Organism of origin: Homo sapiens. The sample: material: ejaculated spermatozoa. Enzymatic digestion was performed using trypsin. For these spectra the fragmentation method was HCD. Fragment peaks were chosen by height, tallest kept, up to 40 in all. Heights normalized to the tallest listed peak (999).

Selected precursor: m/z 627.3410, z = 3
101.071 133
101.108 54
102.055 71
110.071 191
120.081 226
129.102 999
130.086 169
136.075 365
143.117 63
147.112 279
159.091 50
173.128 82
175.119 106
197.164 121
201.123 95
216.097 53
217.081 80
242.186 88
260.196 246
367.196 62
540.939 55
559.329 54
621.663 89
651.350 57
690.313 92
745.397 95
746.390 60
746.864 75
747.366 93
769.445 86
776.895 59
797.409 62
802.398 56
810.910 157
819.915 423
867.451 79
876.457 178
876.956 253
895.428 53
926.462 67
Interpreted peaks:
mz,ion
147.112,y1
260.196,y2
651.350,y10^2
819.915,y13^2
876.457,y14^2
242.186,b2
746.390,b12^2
810.910,b13^2
867.451,b14^2
129.102,y1-H2O
130.086,y1-NH3
802.398,b13-NH3^2
101.108,a1
621.663,prec-NH3^3
173.128,internal LS-CO
201.123,internal LS
102.055,Imm-E
110.071,Imm-H
120.081,Imm-F
136.075,Imm-Y
876.956,y14^2 isotope
Rank 1: KLSSYFHFREPVELK, probability 90%
Formula: C89H134N22O23
Calculated mass: 1878.9992 Da
Precursor mass error: +1.0 ppm
Matched intensity: 74%
Cleavages seen: 6 of 14
Protein match: Radial spoke head protein 9 homolog (RSPH9, Q9H1X1)
Residues: 183-197
Species: Homo sapiens
Residues the ladder does not order: S3-Y5, F6-V12